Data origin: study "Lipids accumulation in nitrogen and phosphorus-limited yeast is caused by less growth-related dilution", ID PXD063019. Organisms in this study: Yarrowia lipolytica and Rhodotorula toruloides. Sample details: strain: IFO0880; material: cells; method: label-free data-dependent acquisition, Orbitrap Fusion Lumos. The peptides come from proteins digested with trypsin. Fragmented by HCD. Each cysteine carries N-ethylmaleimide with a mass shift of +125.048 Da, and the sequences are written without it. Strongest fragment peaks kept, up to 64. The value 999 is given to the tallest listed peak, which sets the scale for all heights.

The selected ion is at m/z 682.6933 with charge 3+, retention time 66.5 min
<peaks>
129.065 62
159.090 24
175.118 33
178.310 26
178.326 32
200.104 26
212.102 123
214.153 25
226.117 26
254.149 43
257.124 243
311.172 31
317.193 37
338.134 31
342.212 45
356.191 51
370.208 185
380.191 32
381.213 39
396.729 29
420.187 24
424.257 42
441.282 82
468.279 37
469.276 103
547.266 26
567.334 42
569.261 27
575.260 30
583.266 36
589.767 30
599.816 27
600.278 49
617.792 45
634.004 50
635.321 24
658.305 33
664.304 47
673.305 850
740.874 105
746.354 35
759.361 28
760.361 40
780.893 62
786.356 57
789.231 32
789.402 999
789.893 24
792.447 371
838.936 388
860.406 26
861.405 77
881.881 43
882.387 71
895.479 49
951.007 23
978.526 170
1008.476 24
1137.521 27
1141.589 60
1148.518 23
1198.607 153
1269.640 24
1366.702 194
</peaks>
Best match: GAQIVPNPAGYWPQHLAAR
Probability: 0.99
Mods: none | Theoretical neutral mass: 2045.0595 Da | Bond coverage: 14 of 18 | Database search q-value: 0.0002
Assigned peaks:
129.065 b2
159.090 imm. W
175.118 y1
200.104 internal-AQ
212.102 internal-PN
226.117 internal-PQ
257.124 b3
311.172 internal-VPN
317.193 y3
342.212 a4
370.208 b4
380.191 internal-PNPA
396.729 y7^2+
424.257 internal-IVPN
441.282 a5
469.276 b5
567.334 y5
575.260 internal-YWPQ
599.816 y10^2+
600.278 internal-PNPAGY
635.321 y11^2+
740.874 y13^2+
780.893 y14-17^2+
789.402 y14^2+
792.447 y7
838.936 y15^2+
895.479 y16^2+
978.526 y8
1141.589 y9
1198.607 y10
1269.640 y11
1366.702 y12